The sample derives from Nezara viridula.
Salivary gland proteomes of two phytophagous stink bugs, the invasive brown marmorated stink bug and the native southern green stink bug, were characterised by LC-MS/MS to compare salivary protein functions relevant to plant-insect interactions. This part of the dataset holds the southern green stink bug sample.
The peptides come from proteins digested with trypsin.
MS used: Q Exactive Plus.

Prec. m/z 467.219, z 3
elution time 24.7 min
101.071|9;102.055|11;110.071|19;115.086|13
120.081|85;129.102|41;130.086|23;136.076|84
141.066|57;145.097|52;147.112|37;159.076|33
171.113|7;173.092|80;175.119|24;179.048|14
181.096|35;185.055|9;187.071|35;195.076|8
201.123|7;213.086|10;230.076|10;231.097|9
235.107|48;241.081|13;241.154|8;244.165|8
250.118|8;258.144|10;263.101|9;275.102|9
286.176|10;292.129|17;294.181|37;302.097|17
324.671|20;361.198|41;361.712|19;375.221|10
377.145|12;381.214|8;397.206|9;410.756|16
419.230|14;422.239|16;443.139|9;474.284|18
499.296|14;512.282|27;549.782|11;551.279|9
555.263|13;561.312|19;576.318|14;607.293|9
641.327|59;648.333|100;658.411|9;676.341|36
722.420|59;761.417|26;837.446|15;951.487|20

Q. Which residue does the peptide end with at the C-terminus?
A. Lysine (K).

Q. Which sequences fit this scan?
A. ADDFNDPIHVEK
Reliability: very strong

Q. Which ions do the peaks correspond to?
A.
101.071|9 n/a;102.055|11 imm E;110.071|19 imm H;115.086|13 n/a
120.081|85 imm F;129.102|41 y1-H2O;130.086|23 y1-NH3;136.076|84 n/a
141.066|57 n/a;145.097|52 n/a;147.112|37 y1;159.076|33 a2
171.113|7 n/a;173.092|80 n/a;175.119|24 n/a;179.048|14 n/a
181.096|35 n/a;185.055|9 n/a;187.071|35 b2;195.076|8 n/a
201.123|7 n/a;213.086|10 n/a;230.076|10 n/a;231.097|9 n/a
235.107|48 n/a;241.081|13 n/a;241.154|8 n/a;244.165|8 n/a
250.118|8 n/a;258.144|10 y2-H2O;263.101|9 n/a;275.102|9 n/a
286.176|10 n/a;292.129|17 n/a;294.181|37 n/a;302.097|17 b3
324.671|20 n/a;361.198|41 n/a;361.712|19 y6++;375.221|10 y3
377.145|12 internal-DFN;381.214|8 n/a;397.206|9 n/a;410.756|16 n/a
419.230|14 y7++;422.239|16 n/a;443.139|9 n/a;474.284|18 n/a
499.296|14 n/a;512.282|27 y4;549.782|11 y9++;551.279|9 n/a
555.263|13 n/a;561.312|19 n/a;576.318|14 n/a;607.293|9 y10++
641.327|59 n/a;648.333|100 n/a;658.411|9 n/a;676.341|36 n/a
722.420|59 y6;761.417|26 n/a;837.446|15 y7;951.487|20 y8